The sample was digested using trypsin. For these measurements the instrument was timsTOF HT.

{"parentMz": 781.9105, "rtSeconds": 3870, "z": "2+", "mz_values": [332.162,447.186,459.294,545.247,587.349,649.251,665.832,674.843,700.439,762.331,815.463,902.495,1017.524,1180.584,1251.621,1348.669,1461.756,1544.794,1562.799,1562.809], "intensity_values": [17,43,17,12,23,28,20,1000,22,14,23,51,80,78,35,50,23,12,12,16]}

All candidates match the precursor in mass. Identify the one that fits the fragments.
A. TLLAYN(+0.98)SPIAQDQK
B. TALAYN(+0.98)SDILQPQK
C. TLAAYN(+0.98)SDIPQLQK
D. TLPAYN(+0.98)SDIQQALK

The answer is D.

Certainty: very high, 99%
Peak labels: 674.843 is y12^2; 1017.524 is y9; 1180.584 is y10; 902.495 is y8; 1348.669 is y12; 447.186 is internal PAYN(+0.98); 1251.621 is y11; 649.251 is internal PAYN(+0.98)SD; 815.463 is y7; 587.349 is y5; 1461.756 is y13; 700.439 is y6; 665.832 is y12-H2O^2; 332.162 is internal PAY; 459.294 is y4; 1562.809 is parent